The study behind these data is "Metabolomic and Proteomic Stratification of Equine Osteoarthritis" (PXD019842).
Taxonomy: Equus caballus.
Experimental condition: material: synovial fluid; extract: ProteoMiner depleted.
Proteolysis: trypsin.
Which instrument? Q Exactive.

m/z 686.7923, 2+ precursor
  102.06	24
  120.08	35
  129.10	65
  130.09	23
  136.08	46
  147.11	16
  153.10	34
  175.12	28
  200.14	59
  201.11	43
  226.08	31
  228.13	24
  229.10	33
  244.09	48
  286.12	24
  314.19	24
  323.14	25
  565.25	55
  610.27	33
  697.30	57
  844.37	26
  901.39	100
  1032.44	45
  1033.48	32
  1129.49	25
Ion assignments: 901.39 -> y7, 697.30 -> y5, 565.25 -> y9^2, 244.09 -> b2, 1032.44 -> y8, 201.11 -> int. PM-CO, 120.08 -> imm F, 229.10 -> int. PM, 610.27 -> y4, 226.08 -> b2-H2O, 175.12 -> y1, 844.37 -> y6, 323.14 -> b3-H2O, 1129.49 -> y9, 102.06 -> a1, 314.19 -> y2-NH3, 286.12 -> int. PMG
Match: ENPMGFSC[+47.9847]QRR
Confidence in the match: highly likely, 85%
Next best: something else, less likely, 15%
PTMs: trioxidation on C8 | Formula: C53H85N19O20S2 | Calculated monoisotopic mass: 1371.5660 Da | Mass error: +3.0 ppm | Explained intensity: 69% | Backbone bonds with an ion: 7 of 10 | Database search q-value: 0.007 | From protein: Complement C3 (C3, A0A9L0RG95) | Protein positions: 773-783 | Species: Equus caballus | Residues whose order the peaks leave open: E1-N2, C8-R10